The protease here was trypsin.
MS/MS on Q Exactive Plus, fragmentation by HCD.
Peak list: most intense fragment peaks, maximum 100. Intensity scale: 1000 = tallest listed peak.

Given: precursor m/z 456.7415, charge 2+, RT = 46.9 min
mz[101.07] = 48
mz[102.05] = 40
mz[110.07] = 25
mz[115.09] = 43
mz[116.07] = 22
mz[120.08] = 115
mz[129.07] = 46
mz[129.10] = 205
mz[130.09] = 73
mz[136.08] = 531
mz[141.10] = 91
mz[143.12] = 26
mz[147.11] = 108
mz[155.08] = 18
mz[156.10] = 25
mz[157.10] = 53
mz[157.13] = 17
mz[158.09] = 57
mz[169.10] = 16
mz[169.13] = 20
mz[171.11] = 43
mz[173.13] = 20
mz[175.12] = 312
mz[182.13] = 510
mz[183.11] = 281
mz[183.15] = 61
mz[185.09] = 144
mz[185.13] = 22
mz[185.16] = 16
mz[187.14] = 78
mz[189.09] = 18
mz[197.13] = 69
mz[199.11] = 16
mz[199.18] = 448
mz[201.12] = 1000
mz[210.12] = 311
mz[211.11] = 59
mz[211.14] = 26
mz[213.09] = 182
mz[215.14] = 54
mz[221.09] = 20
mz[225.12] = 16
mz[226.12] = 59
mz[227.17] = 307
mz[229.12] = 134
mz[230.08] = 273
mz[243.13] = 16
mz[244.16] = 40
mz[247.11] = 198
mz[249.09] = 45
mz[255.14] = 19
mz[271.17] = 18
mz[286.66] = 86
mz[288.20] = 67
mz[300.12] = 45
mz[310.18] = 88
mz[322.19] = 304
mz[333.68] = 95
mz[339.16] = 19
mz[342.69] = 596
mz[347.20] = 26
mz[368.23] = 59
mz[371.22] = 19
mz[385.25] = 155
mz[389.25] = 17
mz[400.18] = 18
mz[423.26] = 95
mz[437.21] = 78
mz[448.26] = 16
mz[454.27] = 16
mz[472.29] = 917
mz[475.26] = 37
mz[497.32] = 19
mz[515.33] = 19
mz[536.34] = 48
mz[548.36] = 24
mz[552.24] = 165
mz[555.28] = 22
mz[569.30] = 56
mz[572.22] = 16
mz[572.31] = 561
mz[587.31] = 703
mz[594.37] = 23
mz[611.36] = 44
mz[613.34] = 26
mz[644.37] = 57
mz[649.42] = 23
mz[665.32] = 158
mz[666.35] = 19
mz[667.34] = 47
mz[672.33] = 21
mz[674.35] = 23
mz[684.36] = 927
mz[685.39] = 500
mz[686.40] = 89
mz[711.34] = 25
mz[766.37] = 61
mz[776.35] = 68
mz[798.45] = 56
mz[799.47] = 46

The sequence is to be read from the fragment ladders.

The precursor sits at m/z 456.7415 with charge 2+, so the neutral mass is 911.468 Da.

Start at 19.018 (water plus a proton) and follow the y series from the C-terminus:
y1 175.12: +156.10 = R
y2 288.20: +113.08 = L/I
y3 385.25: +97.05 = P
y4 472.29: +87.04 = S
y5 587.31: +115.02 = D
y6 684.36: +97.05 = P
Going from the last y ion to the whole peptide (MH+): 228.12 = a gap that fits D + L/I, or E + V (order open)

These singly charged ions give only part of the sequence: (228.12 Da)PDSPLR. Read L as L or I.

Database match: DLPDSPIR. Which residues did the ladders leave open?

228.12: DL, 228.111 by calculation
The peptide's calculated mass is 911.471 Da.

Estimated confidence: near certain
Fragment annotation:
y1 175.12
y2 288.20
y3 385.25
y4 472.29
y5 587.31
y6 684.36
y6(2+) 342.69
b2 229.12
y1-17 158.09
y2-17 271.17
y3-17 368.23
y4-18 454.27
y5-18 569.30
y6-18 666.35
y6-17 667.34
y6-18(2+) 333.68
b2-18 211.11
a2 201.12
int SP-28 157.10
int LP-28 183.15
int SP 185.09
int LP 211.14
int PD 213.09
int PDS 300.12